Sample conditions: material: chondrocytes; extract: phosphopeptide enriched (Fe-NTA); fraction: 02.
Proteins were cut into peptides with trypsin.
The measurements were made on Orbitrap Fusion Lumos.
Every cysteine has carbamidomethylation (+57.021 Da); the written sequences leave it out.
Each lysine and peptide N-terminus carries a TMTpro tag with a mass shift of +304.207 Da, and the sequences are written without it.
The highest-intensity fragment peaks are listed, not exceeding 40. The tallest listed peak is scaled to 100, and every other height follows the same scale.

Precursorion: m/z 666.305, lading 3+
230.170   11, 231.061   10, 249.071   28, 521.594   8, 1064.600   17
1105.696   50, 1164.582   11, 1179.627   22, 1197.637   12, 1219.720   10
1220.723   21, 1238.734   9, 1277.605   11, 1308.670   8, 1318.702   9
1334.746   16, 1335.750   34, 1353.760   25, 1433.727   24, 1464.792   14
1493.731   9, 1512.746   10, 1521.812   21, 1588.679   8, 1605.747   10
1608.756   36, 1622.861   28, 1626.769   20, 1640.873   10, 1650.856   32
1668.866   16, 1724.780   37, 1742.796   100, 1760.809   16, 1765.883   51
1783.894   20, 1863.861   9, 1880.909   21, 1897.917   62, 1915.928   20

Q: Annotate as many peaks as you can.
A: 1765.883 b(10)-H3PO4, 1105.696 b(4)-H3PO4, 1335.750 b(6)-H3PO4, 1650.856 b(9)-H3PO4, 249.071 y(2), 1433.727 b(6), 1220.723 b(5)-H3PO4, 1521.812 b(8)-H3PO4, 1464.792 b(7)-H3PO4, 231.061 y(2)-H2O, 1863.861 b(10), 1318.702 b(5)

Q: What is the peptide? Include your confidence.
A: KRET[Phospho]DDEGEDD [99%]

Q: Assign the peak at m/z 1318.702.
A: Peak m/z 1318.702 -> b(5): the first 5 residues (KRETD), charge 1+.

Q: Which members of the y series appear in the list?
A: y2.

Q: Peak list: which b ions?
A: b5, b6 and b10.

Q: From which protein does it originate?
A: Acidic leucine-rich nuclear phosphoprotein 32 family member B (Anp32b, Q9EST5), residues 262 to 272.